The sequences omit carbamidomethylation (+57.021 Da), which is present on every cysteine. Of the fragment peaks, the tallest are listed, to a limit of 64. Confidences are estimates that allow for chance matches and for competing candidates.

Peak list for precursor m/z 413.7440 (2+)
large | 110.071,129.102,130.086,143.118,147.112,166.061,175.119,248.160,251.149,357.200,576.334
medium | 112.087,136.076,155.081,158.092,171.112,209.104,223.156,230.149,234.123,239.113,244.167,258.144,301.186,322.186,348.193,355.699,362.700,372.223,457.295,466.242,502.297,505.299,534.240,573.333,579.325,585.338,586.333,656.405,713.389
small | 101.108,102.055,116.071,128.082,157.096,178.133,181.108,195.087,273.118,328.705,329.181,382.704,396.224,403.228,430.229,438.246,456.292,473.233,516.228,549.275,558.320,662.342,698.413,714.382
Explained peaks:
101.108	immonium K
110.071	immonium H
129.102	y1-H2O
130.086	y1-NH3
143.118	internal GI-CO
147.112	y1
171.112	internal GI
181.108	internal HA-CO
209.104	internal HA
223.156	a2
230.149	y2-H2O
248.160	y2
251.149	b2
258.144	internal SGI
322.186	b3
329.181	internal ASGI
348.193	y7-H2O++
357.200	y7++
438.246	a5
466.242	b5
505.299	y5
558.320	y6-H2O
576.334	y6
579.325	b6
713.389	y7
Leading candidate: IHASGITK (99%)
Precursor mass error: +3.1 ppm | Matched intensity: 65% | Bonds covered: 6 of 7

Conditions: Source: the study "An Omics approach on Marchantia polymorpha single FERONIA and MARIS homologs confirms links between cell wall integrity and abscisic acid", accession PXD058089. Species: Marchantia polymorpha. Recorded for this sample: run type: fraction series; material: thallus with rhizoids; pooled conditions: Tak-1, Tak-2, Mpfer-1, Mpmri-1; extract: strong cation exchange fractionation; fraction: SCX fraction 8. Protein digestion was performed with trypsin. The instrument was Q Exactive Plus, and the fragmentation method was HCD.